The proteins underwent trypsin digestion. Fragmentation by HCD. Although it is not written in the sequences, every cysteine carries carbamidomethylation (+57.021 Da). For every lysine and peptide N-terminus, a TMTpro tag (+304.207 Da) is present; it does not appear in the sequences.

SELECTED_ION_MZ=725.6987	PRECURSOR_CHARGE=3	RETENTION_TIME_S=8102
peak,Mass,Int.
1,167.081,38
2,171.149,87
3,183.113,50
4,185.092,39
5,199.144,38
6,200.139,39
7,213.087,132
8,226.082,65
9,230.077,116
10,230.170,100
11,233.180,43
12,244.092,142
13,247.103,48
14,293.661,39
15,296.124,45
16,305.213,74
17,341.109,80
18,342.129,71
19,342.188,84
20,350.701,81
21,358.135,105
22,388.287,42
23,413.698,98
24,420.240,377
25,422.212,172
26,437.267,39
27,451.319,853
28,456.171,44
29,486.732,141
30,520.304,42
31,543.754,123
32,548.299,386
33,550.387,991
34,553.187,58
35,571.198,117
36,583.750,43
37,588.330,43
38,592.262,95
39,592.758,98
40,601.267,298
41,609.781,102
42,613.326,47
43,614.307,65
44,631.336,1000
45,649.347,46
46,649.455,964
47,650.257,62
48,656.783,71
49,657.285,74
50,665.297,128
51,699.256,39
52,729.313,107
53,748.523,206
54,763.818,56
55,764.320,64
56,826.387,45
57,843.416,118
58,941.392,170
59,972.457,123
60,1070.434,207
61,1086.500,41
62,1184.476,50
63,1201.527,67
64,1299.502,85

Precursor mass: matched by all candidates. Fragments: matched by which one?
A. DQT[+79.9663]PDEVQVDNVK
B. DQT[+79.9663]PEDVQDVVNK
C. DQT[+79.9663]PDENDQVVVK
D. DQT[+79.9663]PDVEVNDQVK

C, which is DQT[+79.9663]PDENDQVVVK. Matches (b and y ions) = 7 for A, 5 for B, 11 for C and 6 for D.

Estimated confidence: 99%
Fragment matches:
internal VV-CO	171.149
internal PD-CO	185.092
internal VV	199.144
internal PD	213.087
internal EN-H2O	226.082
internal ND	230.077
internal EN	244.092
intact tag	305.213
internal PDE	342.129
internal NDQ	358.135
b1	420.240
y1	451.319
internal PDEN	456.171
a2	520.304
b2	548.299
y2	550.387
internal PDEND	571.198
b3-H3PO4	631.336
y3	649.455
internal PDENDQ	699.256
b3	729.313
y4	748.523
b5-H3PO4	843.416
b5	941.392
b6-H3PO4	972.457
b6	1070.434
b7-H3PO4	1086.500
b7	1184.476
b8-H3PO4	1201.527
b8	1299.502